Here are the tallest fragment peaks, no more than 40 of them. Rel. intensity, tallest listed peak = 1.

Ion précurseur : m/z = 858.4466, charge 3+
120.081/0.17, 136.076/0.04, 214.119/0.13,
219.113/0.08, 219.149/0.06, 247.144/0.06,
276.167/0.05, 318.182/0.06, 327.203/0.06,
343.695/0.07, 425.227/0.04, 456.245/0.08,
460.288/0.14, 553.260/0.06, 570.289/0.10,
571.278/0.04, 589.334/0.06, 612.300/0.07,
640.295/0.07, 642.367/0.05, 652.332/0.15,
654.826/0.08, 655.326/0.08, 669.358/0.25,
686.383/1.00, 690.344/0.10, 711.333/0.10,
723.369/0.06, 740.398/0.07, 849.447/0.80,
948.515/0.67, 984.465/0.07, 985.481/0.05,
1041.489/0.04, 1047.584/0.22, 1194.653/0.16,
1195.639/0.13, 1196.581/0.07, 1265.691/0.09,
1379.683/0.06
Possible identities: {"VNIENVADQ[Deamidated]GPGIAFVVYPEALTR": "95%"}
Molecular formula: C116H181N29O37
Calculated mass: 2572.3173 Da
Mass error: +0.3 ppm
Cleavages seen: 17 of 23
Source protein: Sodium- and chloride-dependent glycine transporter 2 (SLC6A5, Q9Y345)
Species: Homo sapiens
Measured neutral mass: 2572.318 Da
Stretches of unproven order: V1-N2, D8-Q9, P11-I13, A21-L22, T23-R24
Identified fragments:
120.081/0.17 (Imm-F), 136.076/0.04 (Imm-Y), 214.119/0.13 (b2),
219.113/0.08 (internal-AF), 219.149/0.06 (internal-FV-CO), 247.144/0.06 (internal-FV),
276.167/0.05 (y2), 318.182/0.06 (internal-AFV), 327.203/0.06 (b3),
343.695/0.07 (y6^2+), 425.227/0.04 (y7^2+), 456.245/0.08 (b4),
460.288/0.14 (y4), 553.260/0.06 (b5-NH3), 570.289/0.10 (b5),
571.278/0.04 (?), 589.334/0.06 (y5), 612.300/0.07 (?),
640.295/0.07 (?), 642.367/0.05 (?), 652.332/0.15 (b6-NH3),
654.826/0.08 (?), 655.326/0.08 (?), 669.358/0.25 (b6),
686.383/1.00 (y6), 690.344/0.10 (?), 711.333/0.10 (?),
723.369/0.06 (b7-NH3), 740.398/0.07 (b7), 849.447/0.80 (y7),
948.515/0.67 (y8), 984.465/0.07 (b9), 985.481/0.05 (?),
1041.489/0.04 (b10), 1047.584/0.22 (y9), 1194.653/0.16 (y10),
1195.639/0.13 (?), 1196.581/0.07 (?), 1265.691/0.09 (y11),
1379.683/0.06 (b14)

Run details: Species sampled: Homo sapiens. Proteolysis was carried out with trypsin. The data were collected using HCD fragmentation.